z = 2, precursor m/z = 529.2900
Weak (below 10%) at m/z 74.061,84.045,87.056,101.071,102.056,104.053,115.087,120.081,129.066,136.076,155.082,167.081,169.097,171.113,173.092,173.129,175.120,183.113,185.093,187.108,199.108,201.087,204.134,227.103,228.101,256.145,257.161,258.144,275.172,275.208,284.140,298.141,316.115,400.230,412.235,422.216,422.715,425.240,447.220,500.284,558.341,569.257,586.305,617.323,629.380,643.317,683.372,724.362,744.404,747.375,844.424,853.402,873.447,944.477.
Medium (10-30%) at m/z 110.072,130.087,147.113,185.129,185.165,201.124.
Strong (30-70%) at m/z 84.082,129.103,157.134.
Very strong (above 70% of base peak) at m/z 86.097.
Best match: LAEDAPWKK
Match probability: 99%
Alternative assignments: none found
Chemical formula: C49H76N12O14
Share of listed intensity explained: 58%
Neutral mass: 1056.565 Da
Order taken from the database: P6-W7
Peaks accounted for: y1 (147.113) | y2 (275.208) | y4 (558.341) | y5 (629.380) | y6 (744.404) | y7 (873.447) | y8 (944.477) | b2 (185.129) | y1-H2O (129.103) | y1-NH3 (130.087) | a2 (157.134) | internal-AED (316.115) | internal-PWK (412.235) | imm(E-H2O) (84.045) | imm(K-NH3) (84.082) | imm(L/I) (86.097) | imm(E) (102.056)

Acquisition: Species of origin: Homo sapiens. Fragment ions were generated by HCD.